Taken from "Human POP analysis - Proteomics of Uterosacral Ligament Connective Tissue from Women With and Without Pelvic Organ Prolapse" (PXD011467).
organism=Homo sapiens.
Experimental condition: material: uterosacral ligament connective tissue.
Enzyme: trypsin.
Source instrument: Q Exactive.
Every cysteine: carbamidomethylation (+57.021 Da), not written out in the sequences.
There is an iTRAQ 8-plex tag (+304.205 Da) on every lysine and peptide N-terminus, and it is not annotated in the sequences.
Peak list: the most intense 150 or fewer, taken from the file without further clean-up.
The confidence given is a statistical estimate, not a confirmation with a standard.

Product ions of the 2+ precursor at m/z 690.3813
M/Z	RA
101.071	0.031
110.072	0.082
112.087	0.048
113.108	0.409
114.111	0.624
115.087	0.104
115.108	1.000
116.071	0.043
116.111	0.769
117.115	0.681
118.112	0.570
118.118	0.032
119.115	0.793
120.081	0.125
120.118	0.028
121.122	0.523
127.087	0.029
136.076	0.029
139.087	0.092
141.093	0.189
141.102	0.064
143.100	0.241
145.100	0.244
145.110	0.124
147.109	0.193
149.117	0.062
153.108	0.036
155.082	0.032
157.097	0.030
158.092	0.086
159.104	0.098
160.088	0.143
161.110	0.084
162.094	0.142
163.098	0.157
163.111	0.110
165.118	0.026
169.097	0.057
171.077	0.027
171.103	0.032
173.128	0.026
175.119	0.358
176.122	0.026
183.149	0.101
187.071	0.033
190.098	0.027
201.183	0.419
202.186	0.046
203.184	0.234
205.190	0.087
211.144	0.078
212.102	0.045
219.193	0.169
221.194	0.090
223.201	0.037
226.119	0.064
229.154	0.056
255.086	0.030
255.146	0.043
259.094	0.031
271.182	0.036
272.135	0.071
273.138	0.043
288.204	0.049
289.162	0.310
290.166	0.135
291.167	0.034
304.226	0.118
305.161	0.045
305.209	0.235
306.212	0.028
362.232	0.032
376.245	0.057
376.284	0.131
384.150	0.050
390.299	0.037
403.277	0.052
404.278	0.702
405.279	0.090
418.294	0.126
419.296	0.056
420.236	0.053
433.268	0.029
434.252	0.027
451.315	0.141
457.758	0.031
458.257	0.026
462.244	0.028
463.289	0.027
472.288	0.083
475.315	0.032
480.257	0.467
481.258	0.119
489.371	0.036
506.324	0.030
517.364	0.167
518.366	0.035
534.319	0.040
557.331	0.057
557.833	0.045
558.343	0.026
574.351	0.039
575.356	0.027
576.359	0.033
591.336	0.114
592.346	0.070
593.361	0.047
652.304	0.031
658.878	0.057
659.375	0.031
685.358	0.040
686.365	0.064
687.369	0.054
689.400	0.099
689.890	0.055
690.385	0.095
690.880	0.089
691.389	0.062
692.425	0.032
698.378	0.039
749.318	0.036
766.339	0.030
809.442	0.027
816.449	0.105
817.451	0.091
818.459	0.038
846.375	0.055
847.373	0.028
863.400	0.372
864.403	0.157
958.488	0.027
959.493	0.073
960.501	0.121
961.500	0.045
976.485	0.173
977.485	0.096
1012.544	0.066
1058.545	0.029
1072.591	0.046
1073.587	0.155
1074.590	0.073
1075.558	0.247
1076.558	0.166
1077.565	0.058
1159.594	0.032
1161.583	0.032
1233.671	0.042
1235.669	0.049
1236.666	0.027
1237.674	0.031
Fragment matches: 175.119 -> y_1; 480.257 -> y_4; 652.304 -> y_6; 863.400 -> y_8; 976.485 -> y_9; 404.278 -> b_1; 517.364 -> b_2; 158.092 -> y_1-NH3; 305.161 -> y_2-NH3; 462.244 -> y_4-H2O; 749.318 -> y_7-NH3; 846.375 -> y_8-NH3; 376.284 -> a_1; 489.371 -> a_2; 690.385 -> prec²⁺; 384.150 -> internal PNGD; 112.087 -> R-NH3 immonium; 113.108 -> reporter ion; 114.111 -> reporter ion; 115.108 -> reporter ion; 116.111 -> reporter ion; 117.115 -> reporter ion; 118.112 -> reporter ion; 118.118 -> reporter ion; 119.115 -> reporter ion; 120.118 -> reporter ion; 121.122 -> reporter ion; 176.122 -> y_1 isotope; 405.279 -> b_1 isotope; 481.258 -> y_4 isotope; 518.366 -> b_2 isotope; 690.880 -> prec²⁺ isotope; 691.389 -> prec²⁺ 2nd isotope; 847.373 -> y_8-NH3 isotope; 864.403 -> y_8 isotope; 977.485 -> y_9 isotope
Ranking: {"VIPNGDGTFR": 0.99}
PTMs: only the fixed ones | Chemical formula: C54[13C]7H98N17[15N]O18 | Mass error: -2.3 ppm | Intensity explained: 51% | Source protein: Filamin-C (FLNC, Q14315) | Protein positions: 718-727 | Observed mass: 1378.748 Da | Residues whose order the peaks leave open: P3-N4, G5-D6, G7-F9